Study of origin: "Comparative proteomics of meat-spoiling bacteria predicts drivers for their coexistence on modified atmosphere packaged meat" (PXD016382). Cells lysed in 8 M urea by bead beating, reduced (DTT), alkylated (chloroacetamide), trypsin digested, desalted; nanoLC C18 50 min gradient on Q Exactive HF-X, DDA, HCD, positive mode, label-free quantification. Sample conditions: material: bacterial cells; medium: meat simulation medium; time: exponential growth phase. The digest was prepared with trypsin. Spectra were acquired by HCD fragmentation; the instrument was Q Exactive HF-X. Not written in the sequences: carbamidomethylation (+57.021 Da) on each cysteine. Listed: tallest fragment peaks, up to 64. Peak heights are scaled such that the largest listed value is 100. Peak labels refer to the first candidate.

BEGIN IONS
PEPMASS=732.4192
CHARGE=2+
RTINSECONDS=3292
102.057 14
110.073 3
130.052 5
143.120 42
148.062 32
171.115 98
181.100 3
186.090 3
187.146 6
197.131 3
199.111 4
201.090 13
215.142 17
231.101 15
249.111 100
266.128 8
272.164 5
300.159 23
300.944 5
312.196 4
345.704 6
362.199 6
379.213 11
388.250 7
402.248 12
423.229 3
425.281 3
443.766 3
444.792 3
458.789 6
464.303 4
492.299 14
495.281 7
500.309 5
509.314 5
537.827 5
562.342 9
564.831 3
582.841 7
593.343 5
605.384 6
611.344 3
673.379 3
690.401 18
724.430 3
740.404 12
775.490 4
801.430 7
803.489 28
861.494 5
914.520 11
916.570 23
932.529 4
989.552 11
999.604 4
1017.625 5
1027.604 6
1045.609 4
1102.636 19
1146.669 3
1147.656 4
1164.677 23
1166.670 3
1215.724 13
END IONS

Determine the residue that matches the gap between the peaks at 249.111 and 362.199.
The step is 113.088; leucine or isoleucine (L/I) has residue mass 113.084 and matches it.

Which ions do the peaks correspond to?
{"y(1)": 148.062, "y(2)": 249.111, "y(3)": 362.199, "y(6)": 740.404, "y(10)": 1164.677, "y(10)^2+": 582.841, "b(2)": 171.115, "b(3)": 300.159, "b(6)": 611.344, "b(7)": 724.430, "b(8)": 861.494, "b(9)": 989.552, "b(9)^2+": 495.281, "b(10)": 1102.636, "b(11)": 1215.724, "y(1)-H2O": 130.052, "y(2)-H2O": 231.101, "y(10)-H2O": 1146.669, "y(10)-NH3": 1147.656, "a(2)": 143.120, "a(3)": 272.164, "internal PT-H2O": 181.100, "internal TL-CO": 187.146, "internal TL-H2O": 197.131, "internal PT": 199.111, "internal AE": 201.090, "internal TL": 215.142, "internal HQ": 266.128, "internal PTL": 312.196, "internal IHQ": 379.213, "internal PTLI": 425.281, "internal LIHQ": 492.299, "internal PTLIH": 562.342, "internal PTLIHQ": 690.401, "imm E": 102.057, "imm H": 110.073}

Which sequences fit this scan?
VAEPTLIHQIITE
Match confidence: very high
Other candidates: -